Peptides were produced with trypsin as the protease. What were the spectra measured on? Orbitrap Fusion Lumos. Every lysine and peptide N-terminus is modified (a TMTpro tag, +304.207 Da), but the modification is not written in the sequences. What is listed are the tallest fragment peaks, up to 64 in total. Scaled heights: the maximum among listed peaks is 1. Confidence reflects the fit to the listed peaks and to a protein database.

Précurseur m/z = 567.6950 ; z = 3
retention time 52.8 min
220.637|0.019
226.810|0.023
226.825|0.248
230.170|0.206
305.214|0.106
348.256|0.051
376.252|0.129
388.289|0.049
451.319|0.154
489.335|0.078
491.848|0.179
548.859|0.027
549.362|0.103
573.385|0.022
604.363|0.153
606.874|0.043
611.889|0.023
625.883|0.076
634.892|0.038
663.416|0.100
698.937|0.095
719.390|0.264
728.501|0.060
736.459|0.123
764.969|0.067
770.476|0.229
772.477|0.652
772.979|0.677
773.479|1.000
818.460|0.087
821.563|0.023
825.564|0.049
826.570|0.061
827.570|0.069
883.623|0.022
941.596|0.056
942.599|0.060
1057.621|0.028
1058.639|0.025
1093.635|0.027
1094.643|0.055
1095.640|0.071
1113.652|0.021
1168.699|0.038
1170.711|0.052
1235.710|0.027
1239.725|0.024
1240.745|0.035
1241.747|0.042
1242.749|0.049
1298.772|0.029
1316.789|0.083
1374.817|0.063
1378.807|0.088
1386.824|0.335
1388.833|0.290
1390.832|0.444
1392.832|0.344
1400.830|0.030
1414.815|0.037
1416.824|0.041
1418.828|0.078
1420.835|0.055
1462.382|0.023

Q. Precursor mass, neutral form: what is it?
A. Result 1700.063 Da; calc: (m/z − 1.00728) × 3.

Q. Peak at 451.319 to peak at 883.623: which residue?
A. Taking the difference yields 432.304, in agreement with lysine (K) with a TMTpro tag, residue mass 432.302.

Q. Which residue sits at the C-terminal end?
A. K = lysine.

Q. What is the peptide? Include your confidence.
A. ALDDVKK (high)

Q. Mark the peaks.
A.
m/z 719.390: b4
m/z 491.848: y3++
m/z 451.319: y1
m/z 604.363: b3
m/z 376.252: b1
m/z 305.214: whole tag
m/z 549.362: y4++
m/z 663.416: y6++
m/z 818.460: b5
m/z 489.335: b2
m/z 625.883: b6++
m/z 348.256: a1
m/z 606.874: y5++
m/z 883.623: y2

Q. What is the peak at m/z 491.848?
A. What appears at m/z 491.848 is y3++, namely the last 3 residues (VKK), charge 2+.

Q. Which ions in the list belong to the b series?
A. b1, b2, b3, b4, b5 and b6.

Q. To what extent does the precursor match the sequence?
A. The calculated m/z equals 567.6957; accordingly, the error equals -1.3 ppm.